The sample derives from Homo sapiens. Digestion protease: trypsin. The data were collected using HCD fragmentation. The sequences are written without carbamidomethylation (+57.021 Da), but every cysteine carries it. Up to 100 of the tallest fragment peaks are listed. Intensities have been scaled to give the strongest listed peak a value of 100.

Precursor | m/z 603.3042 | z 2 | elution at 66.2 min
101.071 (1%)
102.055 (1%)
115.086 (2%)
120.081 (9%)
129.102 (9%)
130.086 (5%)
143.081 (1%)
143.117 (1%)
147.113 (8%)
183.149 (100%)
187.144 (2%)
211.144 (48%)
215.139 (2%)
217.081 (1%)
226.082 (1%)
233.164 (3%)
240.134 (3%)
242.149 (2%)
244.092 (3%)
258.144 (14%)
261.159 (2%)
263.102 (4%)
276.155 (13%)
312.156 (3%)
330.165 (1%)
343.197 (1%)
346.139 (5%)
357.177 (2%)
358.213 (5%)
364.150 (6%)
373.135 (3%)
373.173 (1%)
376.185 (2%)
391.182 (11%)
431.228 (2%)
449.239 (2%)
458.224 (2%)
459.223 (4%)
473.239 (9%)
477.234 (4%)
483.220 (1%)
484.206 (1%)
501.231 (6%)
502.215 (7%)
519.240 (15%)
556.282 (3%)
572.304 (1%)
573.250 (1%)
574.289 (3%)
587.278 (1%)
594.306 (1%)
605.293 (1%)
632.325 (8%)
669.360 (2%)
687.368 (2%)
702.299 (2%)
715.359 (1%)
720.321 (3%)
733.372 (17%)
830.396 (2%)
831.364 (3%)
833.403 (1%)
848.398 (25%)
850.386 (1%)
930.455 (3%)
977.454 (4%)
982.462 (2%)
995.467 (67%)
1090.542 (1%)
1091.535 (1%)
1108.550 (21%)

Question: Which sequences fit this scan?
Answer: PLFDTIQDEK 99%

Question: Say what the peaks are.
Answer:
a2 183.149
y8 995.467
b2 211.144
y7 848.398
y9 1108.550
y6 733.372
y4 519.240
y2-H2O 258.144
y2 276.155
y3 391.182
b4 473.239
imm(F) 120.081
y1-H2O 129.102
y1 147.113
y5 632.325
y4-NH3 502.215
internal-FDT 364.150
y4-H2O 501.231
b3 358.213
internal-FDT-H2O 346.139
y1-NH3 130.086
internal-FD 263.102
internal-LFDT 477.234
y8-H2O 977.454
internal-LF-CO 233.164
b5-H2O 556.282
b8 930.455
b5 574.289
internal-QDE 373.135
internal-QD 244.092
internal-DTI-H2O 312.156
y7-NH3 831.364
internal-DTIQ 458.224
internal-TI-CO 187.144
internal-IQD 357.177
y7-H2O 830.396
internal-TI 215.139
internal-LF 261.159
b6-H2O 669.360
b6 687.368
internal-LFD 376.185
internal-IQ 242.149
imm(E) 102.055
p-H2O^2+ 594.306
internal-DT 217.081
internal-TIQ 343.197
y9-H2O 1090.542
y3-H2O 373.173
internal-DTI 330.165
y6-H2O 715.359
imm(Q) 101.071

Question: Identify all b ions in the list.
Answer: b2, b3, b4, b5, b6 and b8.

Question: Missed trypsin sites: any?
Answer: None.

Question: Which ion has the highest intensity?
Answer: m/z 183.149: a2, the first 2 residues (PL), charge 1+, minus CO.

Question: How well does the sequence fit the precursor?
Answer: The theoretical value, m/z 603.3061, yields a relative error of -3.1 ppm.